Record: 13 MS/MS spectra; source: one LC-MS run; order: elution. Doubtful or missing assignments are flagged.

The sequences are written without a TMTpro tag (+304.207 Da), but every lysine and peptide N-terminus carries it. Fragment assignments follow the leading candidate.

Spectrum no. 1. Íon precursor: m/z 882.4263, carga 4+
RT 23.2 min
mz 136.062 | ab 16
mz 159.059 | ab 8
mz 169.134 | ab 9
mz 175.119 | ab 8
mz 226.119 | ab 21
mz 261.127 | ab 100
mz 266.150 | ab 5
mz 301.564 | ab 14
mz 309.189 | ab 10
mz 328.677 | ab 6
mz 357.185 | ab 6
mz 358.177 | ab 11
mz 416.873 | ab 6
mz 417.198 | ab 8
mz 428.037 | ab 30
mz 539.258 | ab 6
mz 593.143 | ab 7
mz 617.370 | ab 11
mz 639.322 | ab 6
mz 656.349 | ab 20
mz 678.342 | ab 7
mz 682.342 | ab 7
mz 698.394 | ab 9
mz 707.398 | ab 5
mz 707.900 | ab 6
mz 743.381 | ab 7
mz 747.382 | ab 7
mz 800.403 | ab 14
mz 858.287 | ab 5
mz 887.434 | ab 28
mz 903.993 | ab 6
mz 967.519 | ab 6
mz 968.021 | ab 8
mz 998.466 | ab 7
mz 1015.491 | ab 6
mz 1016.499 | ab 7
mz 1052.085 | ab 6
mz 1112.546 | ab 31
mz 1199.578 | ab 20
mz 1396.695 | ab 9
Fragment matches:
175.119,y1
656.349,y5
328.677,y5^2
743.381,y6
800.403,y7
887.434,y8
1015.491,y9
1112.546,y10
1199.578,y11
358.177,b3^2
639.322,y5-NH3
998.466,y9-NH3
617.370,b3-H3PO4
309.189,b3-H3PO4^2
747.382,b10-H3PO4^2
1016.499,b15-H3PO4^2
539.258,int PQGQQ
Top candidate: SRS[Phospho]PSQQRLS[Phospho]PQGQQPVSPQSGSPQQQR at M+2 (uncertain); alternatively SRS[Phospho]PS[Phospho]QQRLSPQGQQPVSPQSGSPQQQR at M+2 (outside chance); alternatively S[Phospho]RSPSQQRLS[Phospho]PQGQQPVSPQSGSPQQQR at M+2 (outside chance); alternatively S[Phospho]RSPS[Phospho]QQRLSPQGQQPVSPQSGSPQQQR at M+2 (outside chance)
Protein match: Synapsin-3 (Syn3, Q8JZP2)

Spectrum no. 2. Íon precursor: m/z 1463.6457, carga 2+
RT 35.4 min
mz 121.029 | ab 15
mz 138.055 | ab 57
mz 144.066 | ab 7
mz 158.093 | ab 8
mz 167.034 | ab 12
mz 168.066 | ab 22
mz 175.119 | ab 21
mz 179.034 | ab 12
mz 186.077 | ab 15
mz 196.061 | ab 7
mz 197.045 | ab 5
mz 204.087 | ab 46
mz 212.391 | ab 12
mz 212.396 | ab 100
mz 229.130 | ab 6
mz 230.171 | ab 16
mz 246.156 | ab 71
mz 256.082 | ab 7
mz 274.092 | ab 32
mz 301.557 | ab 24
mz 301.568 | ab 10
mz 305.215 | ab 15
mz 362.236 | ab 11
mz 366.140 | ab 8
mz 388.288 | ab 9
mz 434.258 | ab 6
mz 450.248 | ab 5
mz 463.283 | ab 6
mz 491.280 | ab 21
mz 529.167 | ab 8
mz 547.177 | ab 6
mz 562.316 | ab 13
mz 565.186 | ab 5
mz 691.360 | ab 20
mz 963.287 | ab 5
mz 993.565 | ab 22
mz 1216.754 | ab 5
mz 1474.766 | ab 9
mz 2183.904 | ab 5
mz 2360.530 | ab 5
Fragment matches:
175.119,y1
246.156,y2
993.565,y6
362.236,b1
491.280,b2
562.316,b3
691.360,b4
158.093,y1-NH3
229.130,y2-NH3
463.283,a2
305.215,whole tag
Top candidate: GEAEQS[Phospho]EEEGEEEDKAEDAR at M+1 (probable)
Theoretical neutral mass: 2924.2694 Da
Share of listed intensity explained: 31%
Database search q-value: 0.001
Protein match: Microtubule-associated protein 1B (Map1b, P14873)

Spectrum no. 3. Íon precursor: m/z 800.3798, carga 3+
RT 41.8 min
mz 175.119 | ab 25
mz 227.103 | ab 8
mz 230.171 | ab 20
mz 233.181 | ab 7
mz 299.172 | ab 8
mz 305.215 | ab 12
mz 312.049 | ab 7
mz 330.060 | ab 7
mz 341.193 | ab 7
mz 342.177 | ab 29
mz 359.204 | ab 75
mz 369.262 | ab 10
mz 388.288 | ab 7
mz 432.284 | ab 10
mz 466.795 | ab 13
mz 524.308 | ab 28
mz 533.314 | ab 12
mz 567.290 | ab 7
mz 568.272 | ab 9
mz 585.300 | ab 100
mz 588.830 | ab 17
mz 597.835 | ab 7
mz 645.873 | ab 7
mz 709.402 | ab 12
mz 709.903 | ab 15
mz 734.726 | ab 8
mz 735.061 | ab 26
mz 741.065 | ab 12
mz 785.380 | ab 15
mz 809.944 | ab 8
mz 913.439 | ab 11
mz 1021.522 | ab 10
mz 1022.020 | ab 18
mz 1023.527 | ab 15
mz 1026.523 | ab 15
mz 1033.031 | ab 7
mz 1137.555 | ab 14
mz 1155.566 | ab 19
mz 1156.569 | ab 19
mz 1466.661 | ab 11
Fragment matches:
175.119,y1
359.204,y3
585.300,y5
785.380,y7
913.439,y8
1026.523,y9
1155.566,y10
369.262,b1^2
341.193,y3-H2O
342.177,y3-NH3
567.290,y5-H2O
568.272,y5-NH3
1137.555,y10-H2O
432.284,b3-H3PO4^2
227.103,int EP
305.215,whole tag
1156.569,y10 M+1
Top candidate: KGS[Phospho]S[Phospho]DELQAEPEPSR at M+1 (secure)
Theoretical neutral mass: 2397.1111 Da
Share of listed intensity explained: 58%
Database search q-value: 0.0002
Protein match: Discs large MAGUK scaffold protein 1 (Dlg1, D3Z3B8)

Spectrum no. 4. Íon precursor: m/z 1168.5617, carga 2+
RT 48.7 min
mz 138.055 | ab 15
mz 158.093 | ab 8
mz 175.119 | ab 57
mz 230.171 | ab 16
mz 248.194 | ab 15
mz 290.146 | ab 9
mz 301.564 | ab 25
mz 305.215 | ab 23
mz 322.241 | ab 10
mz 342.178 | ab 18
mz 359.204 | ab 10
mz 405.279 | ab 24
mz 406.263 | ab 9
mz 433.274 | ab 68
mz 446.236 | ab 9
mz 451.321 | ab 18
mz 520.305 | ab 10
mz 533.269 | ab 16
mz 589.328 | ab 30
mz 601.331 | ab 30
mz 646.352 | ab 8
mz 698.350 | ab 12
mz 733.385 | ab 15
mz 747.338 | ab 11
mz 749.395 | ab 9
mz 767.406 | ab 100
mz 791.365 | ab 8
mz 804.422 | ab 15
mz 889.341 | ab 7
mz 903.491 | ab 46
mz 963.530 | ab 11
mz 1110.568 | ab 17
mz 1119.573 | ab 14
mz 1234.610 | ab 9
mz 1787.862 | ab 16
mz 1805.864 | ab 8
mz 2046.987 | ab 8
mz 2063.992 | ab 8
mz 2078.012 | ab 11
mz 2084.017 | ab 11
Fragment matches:
175.119,y1
359.204,y3
446.236,y4
533.269,y5
646.352,y6
733.385,y7
804.422,y8
903.491,y9
433.274,b1
520.305,b2
158.093,y1-NH3
342.178,y3-NH3
589.328,b3-H3PO4
405.279,a1
305.215,whole tag
Top candidate: QSS[Phospho]VTSQSQDVASLSSPSR at M+1 (uncertain); alternatively QSSVTS[Phospho]QSQDVASLSSPSR at M+1 (outside chance); alternatively QSSVT[Phospho]SQSQDVASLSSPSR at M+1 (outside chance); alternatively QSSVTSQS[Phospho]QDVASLSSPSR at M+1 (outside chance)
Protein match: Calcium-transporting ATPase (Atp2b2, S4R1C4)

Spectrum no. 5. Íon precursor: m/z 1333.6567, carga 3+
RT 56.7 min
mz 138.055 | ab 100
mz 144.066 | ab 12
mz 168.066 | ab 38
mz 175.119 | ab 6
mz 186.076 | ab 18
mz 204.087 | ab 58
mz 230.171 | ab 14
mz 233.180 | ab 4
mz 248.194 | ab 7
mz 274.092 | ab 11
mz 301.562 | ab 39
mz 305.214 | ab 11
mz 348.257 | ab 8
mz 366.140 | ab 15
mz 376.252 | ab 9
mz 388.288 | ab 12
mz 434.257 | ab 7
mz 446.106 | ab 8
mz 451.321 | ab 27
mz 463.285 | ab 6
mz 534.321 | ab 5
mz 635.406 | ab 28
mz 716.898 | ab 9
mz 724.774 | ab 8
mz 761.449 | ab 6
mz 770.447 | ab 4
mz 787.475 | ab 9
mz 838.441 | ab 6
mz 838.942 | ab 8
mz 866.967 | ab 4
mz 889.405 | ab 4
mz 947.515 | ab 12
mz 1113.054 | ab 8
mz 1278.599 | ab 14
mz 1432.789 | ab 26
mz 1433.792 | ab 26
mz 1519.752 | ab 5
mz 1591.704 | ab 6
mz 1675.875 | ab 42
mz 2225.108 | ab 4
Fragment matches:
451.321,y1
635.406,y3
376.252,b1
463.285,b2
534.321,b3
787.475,b5
1432.789,b12
716.898,b12^2
1675.875,b15
838.441,b15^2
761.449,y5-H3PO4
947.515,y7-H3PO4
2225.108,y19-H3PO4
1113.054,y19-H3PO4^2
770.447,b5-NH3
434.257,b6-NH3^2
348.257,a1
305.214,whole tag
838.942,b15^2 M+1
1433.792,b12 M+1
Top candidate: ASAPRPPPAPADGADPAPVEESEARPDGEGS[Phospho]PSK at M+1 (probable)
Theoretical neutral mass: 3996.9352 Da
Share of listed intensity explained: 41%
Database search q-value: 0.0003
Protein match: Breakpoint cluster region protein (Bcr, Q6PAJ1)

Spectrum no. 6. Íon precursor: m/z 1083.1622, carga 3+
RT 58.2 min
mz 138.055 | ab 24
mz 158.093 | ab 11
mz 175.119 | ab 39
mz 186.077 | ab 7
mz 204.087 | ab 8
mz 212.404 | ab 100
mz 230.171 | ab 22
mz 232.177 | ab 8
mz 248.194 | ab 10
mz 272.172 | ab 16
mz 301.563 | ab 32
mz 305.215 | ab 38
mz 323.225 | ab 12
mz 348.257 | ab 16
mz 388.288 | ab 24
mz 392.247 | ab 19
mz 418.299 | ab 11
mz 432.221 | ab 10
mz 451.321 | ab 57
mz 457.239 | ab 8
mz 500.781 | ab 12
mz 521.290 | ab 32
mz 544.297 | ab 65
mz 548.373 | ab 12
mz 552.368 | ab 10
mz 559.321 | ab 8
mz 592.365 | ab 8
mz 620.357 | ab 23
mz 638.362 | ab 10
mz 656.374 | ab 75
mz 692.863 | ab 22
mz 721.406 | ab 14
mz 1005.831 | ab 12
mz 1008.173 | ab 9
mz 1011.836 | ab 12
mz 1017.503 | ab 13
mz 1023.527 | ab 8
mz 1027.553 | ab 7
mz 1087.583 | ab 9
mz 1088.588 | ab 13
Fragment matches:
175.119,y1
559.321,y5
656.374,y6
500.781,y9^2
1087.583,y10
544.297,y10^2
392.247,b1
521.290,b2
620.357,b3
721.406,b4
1023.527,b7
158.093,y1-NH3
638.362,y6-H2O
692.863,y13-H3PO4^2
592.365,a3
432.221,int SSTR
305.215,whole tag
1088.588,y10 M+1
Top candidate: SEVTSQSGLS[Phospho]NSSDS[Phospho]LDSSTRPPSVTR at M+2 (outside chance); alternatively SEVTSQSGLSNS[Phospho]SDS[Phospho]LDSSTRPPSVTR at M+2 (outside chance); alternatively SEVTSQSGLSNSS[Phospho]DS[Phospho]LDSSTRPPSVTR at M+2 (outside chance); alternatively SEVTS[Phospho]QSGLSNSSDS[Phospho]LDSSTRPPSVTR at M+2 (outside chance)

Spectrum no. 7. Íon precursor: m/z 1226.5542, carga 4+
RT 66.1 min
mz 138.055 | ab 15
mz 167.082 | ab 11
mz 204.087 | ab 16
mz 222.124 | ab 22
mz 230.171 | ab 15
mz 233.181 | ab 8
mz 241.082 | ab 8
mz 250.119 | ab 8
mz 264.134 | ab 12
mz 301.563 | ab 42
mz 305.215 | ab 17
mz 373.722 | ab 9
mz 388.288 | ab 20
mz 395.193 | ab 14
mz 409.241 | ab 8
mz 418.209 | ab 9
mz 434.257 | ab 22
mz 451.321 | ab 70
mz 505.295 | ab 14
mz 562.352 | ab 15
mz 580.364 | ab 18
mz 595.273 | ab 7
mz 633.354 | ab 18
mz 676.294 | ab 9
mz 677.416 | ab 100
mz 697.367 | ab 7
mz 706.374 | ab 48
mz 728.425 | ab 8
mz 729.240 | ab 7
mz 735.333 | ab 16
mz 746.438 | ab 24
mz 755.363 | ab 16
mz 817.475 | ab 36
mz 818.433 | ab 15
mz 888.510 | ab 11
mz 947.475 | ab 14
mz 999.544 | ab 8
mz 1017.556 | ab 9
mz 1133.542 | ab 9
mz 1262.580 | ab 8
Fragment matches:
451.321,y1
580.364,y2
677.416,y3
755.363,y11^2
434.257,b1
505.295,b2
633.354,b3
818.433,b5
947.475,b6
1133.542,b8
1262.580,b9
562.352,y2-H2O
746.438,y4-H3PO4
373.722,y4-H3PO4^2
817.475,y5-H3PO4
409.241,y5-H3PO4^2
888.510,y6-H3PO4
1017.556,y7-H3PO4
706.374,y11-H3PO4^2
395.193,int PPAE
595.273,int PPAEEA
305.215,whole tag
Top candidate: EAQGQEGEEAEEGEEKEEEEGAAATS[Phospho]PPAEEAAS[Phospho]PEK at M+1 (favoured); alternatively EAQGQEGEEAEEGEEKEEEEGAAAT[Phospho]SPPAEEAAS[Phospho]PEK at M+1 (outside chance)
Protein match: Neurofilament heavy polypeptide (Nefh, P19246)

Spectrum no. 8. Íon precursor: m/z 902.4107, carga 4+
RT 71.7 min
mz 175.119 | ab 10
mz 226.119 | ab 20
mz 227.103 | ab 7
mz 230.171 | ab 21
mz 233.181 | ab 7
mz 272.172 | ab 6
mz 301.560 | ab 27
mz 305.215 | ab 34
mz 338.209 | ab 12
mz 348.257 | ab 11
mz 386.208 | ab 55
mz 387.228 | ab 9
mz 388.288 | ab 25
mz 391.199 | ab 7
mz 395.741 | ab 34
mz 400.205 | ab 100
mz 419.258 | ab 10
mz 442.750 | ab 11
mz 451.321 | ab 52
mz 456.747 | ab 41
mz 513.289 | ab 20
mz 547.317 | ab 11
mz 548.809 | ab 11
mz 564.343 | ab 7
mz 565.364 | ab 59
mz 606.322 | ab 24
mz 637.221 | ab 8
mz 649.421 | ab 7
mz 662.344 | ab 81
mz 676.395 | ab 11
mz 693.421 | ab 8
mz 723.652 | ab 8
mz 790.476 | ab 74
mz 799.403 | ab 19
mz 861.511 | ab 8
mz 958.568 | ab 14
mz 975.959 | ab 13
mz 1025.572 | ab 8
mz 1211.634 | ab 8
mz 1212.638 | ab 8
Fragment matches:
451.321,y1
565.364,y2
693.421,y3
790.476,y4
395.741,y4^2
861.511,y5
958.568,y6
419.258,b1
547.317,b3
662.344,b4
799.403,b5
400.205,b5^2
456.747,b6^2
1025.572,b7
513.289,b7^2
548.809,b8^2
1211.634,b9
606.322,b9^2
676.395,y3-NH3
387.228,y4-NH3^2
391.199,b5-H2O^2
226.119,int QP
227.103,int PE
305.215,whole tag
1212.638,b9 M+1
Top candidate: NGADHLLADAYS[Phospho]GHDGS[Phospho]PEM[Oxidation]QPAPQNK at M+2 (uncertain); alternatively NGADHLLADAY[Phospho]SGHDGS[Phospho]PEM[Oxidation]QPAPQNK at M+2 (outside chance); alternatively NGADHLLADAY[Phospho]S[Phospho]GHDGSPEM[Oxidation]QPAPQNK at M+2 (outside chance)
Protein match: NMDA receptor synaptonuclear signaling and neuronal migration factor (Nsmf, Q99NF2)

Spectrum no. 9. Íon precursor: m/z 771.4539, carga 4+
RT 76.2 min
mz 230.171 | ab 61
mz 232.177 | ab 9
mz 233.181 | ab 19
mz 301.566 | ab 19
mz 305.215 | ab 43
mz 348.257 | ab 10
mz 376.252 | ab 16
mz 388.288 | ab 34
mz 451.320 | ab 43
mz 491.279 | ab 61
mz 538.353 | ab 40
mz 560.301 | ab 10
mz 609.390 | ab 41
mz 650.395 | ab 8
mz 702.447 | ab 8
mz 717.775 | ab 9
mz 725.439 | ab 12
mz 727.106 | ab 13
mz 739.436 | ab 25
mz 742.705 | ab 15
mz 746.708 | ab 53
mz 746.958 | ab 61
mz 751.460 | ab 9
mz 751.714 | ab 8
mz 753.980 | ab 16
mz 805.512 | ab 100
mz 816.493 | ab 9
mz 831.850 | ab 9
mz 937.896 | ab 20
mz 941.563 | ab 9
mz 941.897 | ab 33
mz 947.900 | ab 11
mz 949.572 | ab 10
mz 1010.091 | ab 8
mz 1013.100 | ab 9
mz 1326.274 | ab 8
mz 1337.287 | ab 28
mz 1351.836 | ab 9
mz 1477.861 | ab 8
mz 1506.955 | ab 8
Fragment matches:
451.320,y1
538.353,y2
609.390,y3
805.512,y5
1506.955,y9
753.980,y9^2
376.252,b1
491.279,b2
560.301,b3-H3PO4
1477.861,b8-H3PO4
739.436,b8-H3PO4^2
348.257,a1
746.708,parent-H3PO4^4
702.447,int KPAT
305.215,whole tag
746.958,parent-H3PO4^4 M+1
Top candidate: ADS[Phospho]RESLKPATKPVASK at M+1 (favoured); alternatively ADSRES[Phospho]LKPATKPVASK at M+1 (outside chance)
Protein match: Microtubule-associated protein 1B (Map1b, P14873)

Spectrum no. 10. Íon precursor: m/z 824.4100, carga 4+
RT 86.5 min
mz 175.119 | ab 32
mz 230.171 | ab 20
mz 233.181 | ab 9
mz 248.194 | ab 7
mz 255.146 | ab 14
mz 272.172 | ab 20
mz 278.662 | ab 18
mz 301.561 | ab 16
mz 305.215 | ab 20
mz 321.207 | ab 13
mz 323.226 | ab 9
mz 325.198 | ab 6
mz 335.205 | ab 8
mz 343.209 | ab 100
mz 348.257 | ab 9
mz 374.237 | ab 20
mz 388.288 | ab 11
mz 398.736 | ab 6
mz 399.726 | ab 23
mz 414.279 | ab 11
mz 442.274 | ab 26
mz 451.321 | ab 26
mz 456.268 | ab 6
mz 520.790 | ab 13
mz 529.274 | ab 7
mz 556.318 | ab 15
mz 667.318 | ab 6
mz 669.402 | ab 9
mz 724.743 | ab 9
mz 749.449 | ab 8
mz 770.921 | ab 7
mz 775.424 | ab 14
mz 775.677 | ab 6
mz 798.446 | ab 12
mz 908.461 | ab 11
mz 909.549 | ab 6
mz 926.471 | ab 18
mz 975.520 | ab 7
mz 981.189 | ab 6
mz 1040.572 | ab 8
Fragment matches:
175.119,y1
272.172,y2
343.209,y3
529.274,y5
442.274,b1
556.318,b2
278.662,b2^2
669.402,b3
335.205,b3^2
798.446,b4
399.726,b4^2
456.268,b5^2
1040.572,b6
520.790,b6^2
255.146,y2-NH3
325.198,y3-H2O
926.471,y10-H3PO4
414.279,a1
305.215,whole tag
Top candidate: HNIEIEYVPRKS[Phospho]DAGISS[Phospho]ADAPR at M+1 (uncertain); alternatively HNIEIEYVPRKS[Phospho]DAGIS[Phospho]SADAPR at M+1 (outside chance); alternatively HNIEIEY[Phospho]VPRKSDAGISS[Phospho]ADAPR at M+1 (outside chance); alternatively HNIEIEY[Phospho]VPRKSDAGIS[Phospho]SADAPR at M+1 (outside chance)
Protein match: Leucine-rich repeat and immunoglobulin-like domain-containing nogo receptor-interacting protein 1 (Lingo1, Q9D1T0)

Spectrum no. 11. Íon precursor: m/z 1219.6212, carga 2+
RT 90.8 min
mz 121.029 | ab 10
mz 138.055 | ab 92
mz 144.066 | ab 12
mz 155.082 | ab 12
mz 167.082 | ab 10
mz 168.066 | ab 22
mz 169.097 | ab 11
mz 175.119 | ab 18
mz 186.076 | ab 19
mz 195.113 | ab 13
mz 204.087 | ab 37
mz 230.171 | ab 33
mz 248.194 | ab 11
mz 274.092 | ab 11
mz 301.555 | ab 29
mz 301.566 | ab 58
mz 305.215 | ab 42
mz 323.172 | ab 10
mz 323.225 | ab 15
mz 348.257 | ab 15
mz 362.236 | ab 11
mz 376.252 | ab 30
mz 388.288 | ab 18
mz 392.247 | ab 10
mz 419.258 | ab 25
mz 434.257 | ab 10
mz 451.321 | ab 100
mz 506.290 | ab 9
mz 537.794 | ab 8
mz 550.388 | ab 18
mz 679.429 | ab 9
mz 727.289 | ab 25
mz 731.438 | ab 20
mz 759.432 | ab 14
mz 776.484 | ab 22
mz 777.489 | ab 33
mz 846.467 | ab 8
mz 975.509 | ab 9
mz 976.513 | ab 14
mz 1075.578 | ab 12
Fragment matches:
451.321,y1
550.388,y2
679.429,y3
776.484,y4
419.258,b1
506.290,b2
759.432,b5
846.467,b6
975.509,b7
731.438,a5
305.215,whole tag
777.489,y4 M+1
976.513,b7 M+1
Top candidate: NSGPVSEVNTGFS[Phospho]PEVK at M+2 (probable); alternatively NSGPVSEVNT[Phospho]GFSPEVK at M+2 (outside chance)
Theoretical neutral mass: 2435.2231 Da
Share of listed intensity explained: 37%
Protein match: Serine/arginine repetitive matrix protein 2 (Srrm2, Q8BTI8)

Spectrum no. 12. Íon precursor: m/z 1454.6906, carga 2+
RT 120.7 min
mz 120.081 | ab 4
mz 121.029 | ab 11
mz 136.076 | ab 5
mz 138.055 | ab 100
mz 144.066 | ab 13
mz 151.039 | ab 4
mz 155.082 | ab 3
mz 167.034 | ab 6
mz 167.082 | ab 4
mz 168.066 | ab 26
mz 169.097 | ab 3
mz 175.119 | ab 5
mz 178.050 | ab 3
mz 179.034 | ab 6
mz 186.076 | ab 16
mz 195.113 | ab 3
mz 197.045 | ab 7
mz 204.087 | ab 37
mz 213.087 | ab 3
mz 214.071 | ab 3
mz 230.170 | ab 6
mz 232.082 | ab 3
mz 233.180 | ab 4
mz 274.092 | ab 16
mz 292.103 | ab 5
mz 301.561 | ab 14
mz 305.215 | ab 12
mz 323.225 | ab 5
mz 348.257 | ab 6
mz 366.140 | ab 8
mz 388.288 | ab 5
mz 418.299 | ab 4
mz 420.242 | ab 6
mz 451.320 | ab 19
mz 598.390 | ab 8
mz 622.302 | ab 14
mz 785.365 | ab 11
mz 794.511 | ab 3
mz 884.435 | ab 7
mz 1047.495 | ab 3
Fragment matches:
451.320,y1
598.390,y2
794.511,y4
420.242,b1
622.302,b3
785.365,b4
884.435,b5
1047.495,b6
120.081,F immonium
136.076,Y immonium
305.215,whole tag
Top candidate: DSDYVYPSLES[Phospho]DEDNPVFK at M+1 (uncertain); alternatively DSDYVYPS[Phospho]LESDEDNPVFK at M+1 (outside chance); alternatively DSDYVY[Phospho]PSLESDEDNPVFK at M+1 (outside chance)
Protein match: Lysine-specific demethylase PHF2 (Phf2, Q9WTU0)

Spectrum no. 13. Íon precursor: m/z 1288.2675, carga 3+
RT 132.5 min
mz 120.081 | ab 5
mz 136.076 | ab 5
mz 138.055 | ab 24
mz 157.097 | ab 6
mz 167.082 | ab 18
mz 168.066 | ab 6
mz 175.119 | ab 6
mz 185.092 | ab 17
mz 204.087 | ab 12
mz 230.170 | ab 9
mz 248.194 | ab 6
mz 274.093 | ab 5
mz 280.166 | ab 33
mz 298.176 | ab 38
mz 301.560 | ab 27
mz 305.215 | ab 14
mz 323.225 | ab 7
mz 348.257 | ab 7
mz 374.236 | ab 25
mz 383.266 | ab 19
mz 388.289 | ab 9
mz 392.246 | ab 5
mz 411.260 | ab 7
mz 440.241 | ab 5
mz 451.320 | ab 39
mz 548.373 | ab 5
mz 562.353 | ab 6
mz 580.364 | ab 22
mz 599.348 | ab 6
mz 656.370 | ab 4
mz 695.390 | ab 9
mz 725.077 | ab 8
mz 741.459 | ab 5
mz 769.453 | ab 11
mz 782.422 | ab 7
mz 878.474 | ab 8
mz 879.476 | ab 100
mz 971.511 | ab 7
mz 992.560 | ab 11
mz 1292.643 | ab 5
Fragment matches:
451.320,y1
580.364,y2
695.390,y3
782.422,y4
879.476,y5
440.241,y5^2
992.560,y6
562.353,y2-H2O
599.348,b3-H3PO4
656.370,b4-H3PO4
769.453,b5-H3PO4
971.511,b7-H3PO4
1292.643,b10-H3PO4
157.097,int PS-CO
167.082,int PS-H2O
185.092,int PS
280.166,int IPS-H2O
298.176,int IPS
411.260,int LIPS
136.076,Y immonium
305.215,whole tag
Top candidate: S[Phospho]PQGLSDTGYSSDGISGSLGEIPS[Phospho]LIPSDEK at M+1 (outside chance); alternatively S[Phospho]PQGLSDTGYSSDGISGS[Phospho]LGEIPSLIPSDEK at M+1 (outside chance); alternatively S[Phospho]PQGLSDTGYSSDGIS[Phospho]GSLGEIPSLIPSDEK at M+1 (outside chance); alternatively S[Phospho]PQGLSDTGYSS[Phospho]DGISGSLGEIPSLIPSDEK at M+1 (outside chance)

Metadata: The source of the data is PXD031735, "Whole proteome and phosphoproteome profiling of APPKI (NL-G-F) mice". Organism of origin: Mus musculus. The sample: material: brain. The protease here was trypsin. The peptide ions were fragmented by HCD; the mass spectrometer was Q Exactive HF.